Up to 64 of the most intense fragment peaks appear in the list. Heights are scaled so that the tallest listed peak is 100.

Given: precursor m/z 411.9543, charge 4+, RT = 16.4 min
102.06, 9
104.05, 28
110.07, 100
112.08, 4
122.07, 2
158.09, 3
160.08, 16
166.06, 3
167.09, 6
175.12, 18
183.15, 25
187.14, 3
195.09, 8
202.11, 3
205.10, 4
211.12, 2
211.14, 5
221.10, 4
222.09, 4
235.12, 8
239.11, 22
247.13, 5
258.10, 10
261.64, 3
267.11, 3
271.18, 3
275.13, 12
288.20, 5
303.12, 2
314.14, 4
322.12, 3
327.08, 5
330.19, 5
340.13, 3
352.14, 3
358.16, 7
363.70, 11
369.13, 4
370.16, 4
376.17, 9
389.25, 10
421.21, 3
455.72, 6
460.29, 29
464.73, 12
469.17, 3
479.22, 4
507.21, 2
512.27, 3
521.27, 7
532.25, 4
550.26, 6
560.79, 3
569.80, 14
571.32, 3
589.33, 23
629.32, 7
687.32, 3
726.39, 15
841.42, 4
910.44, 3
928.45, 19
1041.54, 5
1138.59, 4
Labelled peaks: y1 +R 175.12; y2 +L 288.20; y3 +T 389.25; y4 +A 460.29; y5 +E 589.33; y6 +H 726.39; y6 2+ 363.70; y7 +D 841.42; y7 2+ 421.21; y8 +S 928.45; y8 2+ 464.73; y9 +I 1041.54; y9 2+ 521.27; y10 +P 1138.59; y10 2+ 569.80; b3 +MTH 370.16; b4 +H 507.21; y1-NH3 158.09; y2-NH3 271.18; y5-H2O 571.32; y8-H2O 910.44; y8-H2O 2+ 455.72; y9-H2O 2+ 512.27; y10-H2O 2+ 560.79; y11-H2O 2+ 629.32; b3-H2O 352.14; a2 205.10; a4 479.22; int. PI-CO 183.15; int. TH-CO 211.12; int. PI 211.14; int. TH-H2O 221.10; int. HP 235.12; int. TH 239.11; int. HH-CO 247.13; int. HE 267.11; int. HH 275.13; int. SDH-H2O 322.12; int. SDH 340.13; int. THH-H2O 358.16; int. THH 376.17; int. SDHE 469.17; int. PISDH 550.26; immonium E 102.06; immonium M 104.05; immonium H 110.07
Interpretation: MTHHPISDHEATLR - 0.99
Calculated monoisotopic mass: 1643.7838 Da | Precursor error: +2.6 ppm | Explained intensity: 84% | Bond coverage: 11 of 13 | Observed mass: 1643.788 Da | Order not shown by the fragments: M1-H3

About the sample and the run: The sample is from Homo sapiens. Sample details: strain: EBV-transformed B-lymphoblastoid cell line; material: cells; medium: RPMI with 10% fetal calf serum; extract: HLA-DQ bound peptides, anti-DQ affinity purification and acid elution; method: nano-LC C18, Q Exactive data-dependent acquisition, positive mode. Tandem mass spectra were obtained by HCD.